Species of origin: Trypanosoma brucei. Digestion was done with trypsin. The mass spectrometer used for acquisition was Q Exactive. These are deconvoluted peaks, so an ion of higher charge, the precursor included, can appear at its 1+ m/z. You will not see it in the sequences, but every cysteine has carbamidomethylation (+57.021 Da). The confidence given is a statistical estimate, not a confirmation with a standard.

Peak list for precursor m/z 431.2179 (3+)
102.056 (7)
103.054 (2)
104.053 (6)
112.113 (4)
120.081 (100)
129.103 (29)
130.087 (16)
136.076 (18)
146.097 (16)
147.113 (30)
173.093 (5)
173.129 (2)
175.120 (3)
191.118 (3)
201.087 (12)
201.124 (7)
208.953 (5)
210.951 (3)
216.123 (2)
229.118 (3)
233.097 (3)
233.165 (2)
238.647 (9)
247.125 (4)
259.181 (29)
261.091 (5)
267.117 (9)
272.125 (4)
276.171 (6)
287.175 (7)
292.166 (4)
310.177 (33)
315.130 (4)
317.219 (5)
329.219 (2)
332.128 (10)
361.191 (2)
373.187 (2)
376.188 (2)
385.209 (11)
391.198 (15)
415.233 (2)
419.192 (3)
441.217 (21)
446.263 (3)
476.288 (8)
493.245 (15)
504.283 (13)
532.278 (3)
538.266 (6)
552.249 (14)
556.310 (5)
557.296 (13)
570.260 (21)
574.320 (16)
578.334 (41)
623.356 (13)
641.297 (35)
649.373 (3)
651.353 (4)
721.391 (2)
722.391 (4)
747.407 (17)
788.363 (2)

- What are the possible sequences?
  FKDIFAEMYK
Match confidence: confident
Alternative assignments: n/a

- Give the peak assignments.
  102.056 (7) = imm(E)
103.054 (2) = ?
104.053 (6) = imm(M)
112.113 (4) = ?
120.081 (100) = imm(F)
129.103 (29) = y1-H2O+
130.087 (16) = y1-NH3+
136.076 (18) = imm(Y)
146.097 (16) = ?
147.113 (30) = y1+
173.093 (5) = internal-AE-CO
173.129 (2) = ?
175.120 (3) = ?
191.118 (3) = ?
201.087 (12) = internal-AE
201.124 (7) = internal-DI-CO
208.953 (5) = ?
210.951 (3) = ?
216.123 (2) = ?
229.118 (3) = internal-DI
233.097 (3) = internal-EM-CO
233.165 (2) = ?
238.647 (9) = ?
247.125 (4) = ?
259.181 (29) = ?
261.091 (5) = internal-EM
267.117 (9) = ?
272.125 (4) = ?
276.171 (6) = b2+
287.175 (7) = ?
292.166 (4) = y2-H2O+
310.177 (33) = y2+
315.130 (4) = ?
317.219 (5) = ?
329.219 (2) = ?
332.128 (10) = internal-AEM
361.191 (2) = ?
373.187 (2) = b3-H2O+
376.188 (2) = internal-DIF
385.209 (11) = ?
391.198 (15) = b3+
415.233 (2) = ?
419.192 (3) = ?
441.217 (21) = y3+
446.263 (3) = ?
476.288 (8) = a4+
493.245 (15) = ?
504.283 (13) = b4+
532.278 (3) = ?
538.266 (6) = ?
552.249 (14) = y4-H2O+
556.310 (5) = ?
557.296 (13) = ?
570.260 (21) = y4+
574.320 (16) = ?
578.334 (41) = ?
623.356 (13) = a5+
641.297 (35) = y5+
649.373 (3) = ?
651.353 (4) = b5+
721.391 (2) = ?
722.391 (4) = b6+
747.407 (17) = ?
788.363 (2) = y6+

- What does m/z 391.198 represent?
  That peak, m/z 391.198, is b3+: the first 3 residues (FKD), charge 1+.

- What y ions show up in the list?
  y1, y2, y3, y4, y5 and y6.

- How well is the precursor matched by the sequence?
  Theoretical m/z = 431.2179, thus error = 0.0 ppm.

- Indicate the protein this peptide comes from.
  Isocitrate dehydrogenase [NADP] (Tb11.03.0230, Q387G0), residues 222 to 231.